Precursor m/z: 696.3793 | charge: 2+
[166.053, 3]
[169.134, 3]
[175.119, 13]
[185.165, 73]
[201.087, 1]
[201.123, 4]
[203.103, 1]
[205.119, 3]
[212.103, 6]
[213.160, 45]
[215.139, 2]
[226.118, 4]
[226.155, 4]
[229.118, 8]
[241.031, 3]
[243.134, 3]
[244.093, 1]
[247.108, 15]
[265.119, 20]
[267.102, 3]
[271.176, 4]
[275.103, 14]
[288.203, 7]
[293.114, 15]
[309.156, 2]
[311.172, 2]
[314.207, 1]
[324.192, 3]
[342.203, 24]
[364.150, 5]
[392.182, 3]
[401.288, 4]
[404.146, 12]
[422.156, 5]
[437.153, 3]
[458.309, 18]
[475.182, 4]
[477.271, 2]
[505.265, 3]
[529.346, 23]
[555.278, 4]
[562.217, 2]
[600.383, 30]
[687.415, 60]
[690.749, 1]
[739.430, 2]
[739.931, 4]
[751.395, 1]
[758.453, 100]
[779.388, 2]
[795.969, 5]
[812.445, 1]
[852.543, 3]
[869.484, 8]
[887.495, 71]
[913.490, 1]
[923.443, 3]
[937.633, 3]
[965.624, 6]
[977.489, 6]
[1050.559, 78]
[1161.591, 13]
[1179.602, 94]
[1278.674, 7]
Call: LVEYEASAAGLIR
Confidence in the match: firm
Molecular formula: C62H102N16O20 | Theoretical neutral mass: 1390.7456 Da | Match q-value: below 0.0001 | Organism: Mus musculus | Order not shown by the fragments: none
Annotated peaks: 175.12: y1, 185.17: a2, 201.09: int(EA), 201.12: int(VE-28), 213.16: b2, 229.12: int(VE), 265.12: int(EY-28), 271.18: y2-17, 275.10: int(EY-18), 288.20: y2, 293.11: int(EY), 314.21: a3, 324.19: b3-18, 342.20: b3, 364.15: int(YEA), 392.18: int(VEY), 401.29: y3, 404.15: int(EYE-18), 422.16: int(EYE), 458.31: y4, 477.27: a4, 505.27: b4, 529.35: y5, 600.38: y6, 687.42: y7, 758.45: y8, 869.48: y9-18, 887.50: y9, 1050.56: y10, 1161.59: y11-18, 1179.60: y11, 1278.67: y12

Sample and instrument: No protease step here; the peptides were measured undigested. Spectra from Q Exactive.